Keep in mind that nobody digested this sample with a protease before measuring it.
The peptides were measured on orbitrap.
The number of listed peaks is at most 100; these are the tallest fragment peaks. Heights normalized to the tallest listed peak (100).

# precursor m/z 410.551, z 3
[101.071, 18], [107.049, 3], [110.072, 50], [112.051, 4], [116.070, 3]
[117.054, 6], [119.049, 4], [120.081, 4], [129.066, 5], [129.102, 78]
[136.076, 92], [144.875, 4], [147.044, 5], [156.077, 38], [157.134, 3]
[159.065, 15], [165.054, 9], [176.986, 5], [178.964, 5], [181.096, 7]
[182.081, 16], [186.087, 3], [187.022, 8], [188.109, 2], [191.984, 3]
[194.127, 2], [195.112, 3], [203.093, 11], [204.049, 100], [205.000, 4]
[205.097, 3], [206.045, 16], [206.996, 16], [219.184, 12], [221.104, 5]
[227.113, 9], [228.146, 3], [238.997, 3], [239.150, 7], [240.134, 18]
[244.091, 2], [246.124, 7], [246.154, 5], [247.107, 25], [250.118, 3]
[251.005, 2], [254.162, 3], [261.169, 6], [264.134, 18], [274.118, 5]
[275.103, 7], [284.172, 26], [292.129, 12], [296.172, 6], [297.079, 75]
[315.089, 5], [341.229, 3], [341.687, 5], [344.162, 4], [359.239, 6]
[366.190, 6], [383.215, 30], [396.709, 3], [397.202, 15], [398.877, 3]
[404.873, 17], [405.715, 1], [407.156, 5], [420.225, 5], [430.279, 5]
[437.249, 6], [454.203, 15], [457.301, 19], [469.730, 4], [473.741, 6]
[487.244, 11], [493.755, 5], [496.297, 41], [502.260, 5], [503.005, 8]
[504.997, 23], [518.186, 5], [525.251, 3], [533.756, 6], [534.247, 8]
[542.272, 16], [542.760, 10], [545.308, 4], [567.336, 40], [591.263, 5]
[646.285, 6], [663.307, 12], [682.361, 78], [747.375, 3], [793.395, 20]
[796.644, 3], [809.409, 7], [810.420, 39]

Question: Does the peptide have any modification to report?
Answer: Negative.

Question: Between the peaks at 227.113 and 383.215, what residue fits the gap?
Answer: Difference 156.102, in line with arginine (R) (residue mass 156.101).

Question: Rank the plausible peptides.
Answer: KQYQDAIRAH
Confidence: confident

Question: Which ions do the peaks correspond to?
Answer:
ion	m/z
y1 +H	156.08
y2 +A	227.11
y3 +R	383.22
y4 +I	496.30
y5 +A	567.34
y5++	284.17
y6 +D	682.36
y6++	341.69
y7 +Q	810.42
y7++	405.72
y8++ +Y	487.24
b3 +KQY	420.23
b5 +QD	663.31
y3-NH3	366.19
y7-NH3	793.40
y7-H2O++	396.71
y7-NH3++	397.20
y9-H2O++	542.27
y9-NH3++	542.76
b2-H2O	239.15
b2-NH3	240.13
b2-H2O++	120.08
b5-NH3	646.29
b8-NH3++	493.76
parent-NH3+++	404.87
int. RA	228.15
int. QD	244.09
int. QY-CO	264.13
int. QY	292.13
int. AIR	341.23
int. YQD	407.16
imm(Q)	101.07
imm(H)	110.07
imm(Y)	136.08

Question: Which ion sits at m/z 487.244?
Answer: mz=487.244; ion=y8++; description=the last 8 residues (YQDAIRAH), charge 2+

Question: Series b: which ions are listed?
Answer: b3 and b5.

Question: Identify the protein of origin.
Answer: Coiled-coil and C2 domain-containing protein 1A (CC2D1A, Q6P1N0), residues 383 to 392; it is shared, with other genes numbering 1.

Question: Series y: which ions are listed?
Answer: y1, y2, y3, y4, y5, y6, y7 and y8.